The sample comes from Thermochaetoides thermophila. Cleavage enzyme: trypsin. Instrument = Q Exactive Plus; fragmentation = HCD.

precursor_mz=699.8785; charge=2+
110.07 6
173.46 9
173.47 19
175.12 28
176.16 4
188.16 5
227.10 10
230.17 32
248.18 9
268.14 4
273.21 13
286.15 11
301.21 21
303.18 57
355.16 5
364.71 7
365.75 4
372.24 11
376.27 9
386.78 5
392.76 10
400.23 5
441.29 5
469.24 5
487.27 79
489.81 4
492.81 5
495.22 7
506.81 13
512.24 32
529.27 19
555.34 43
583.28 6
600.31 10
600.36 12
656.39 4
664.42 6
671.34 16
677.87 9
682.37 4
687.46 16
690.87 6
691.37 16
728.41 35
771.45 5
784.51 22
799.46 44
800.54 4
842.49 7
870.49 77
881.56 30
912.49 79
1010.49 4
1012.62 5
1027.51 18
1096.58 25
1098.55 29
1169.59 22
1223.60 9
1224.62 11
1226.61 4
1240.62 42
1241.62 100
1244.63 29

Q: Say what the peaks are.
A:
mz,ion
175.12,y1
303.18,y2
529.27,y4
600.31,y5
671.34,y6
912.49,y8
1027.51,y9
1098.55,y10
301.21,b1
372.24,b2
487.27,b3
600.36,b4
728.41,b5
870.49,b7
1096.58,b9
286.15,y2-NH3
512.24,y4-NH3
583.28,y5-NH3
1010.49,y9-NH3
273.21,a1
842.49,a7
690.87,precursor-H2O(2+)
691.37,precursor-NH3(2+)
227.10,PE internal
355.16,PEQ internal
230.17,intact tag

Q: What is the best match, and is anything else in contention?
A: (tmt)-AADLQAAPEQR (confidence 0.99)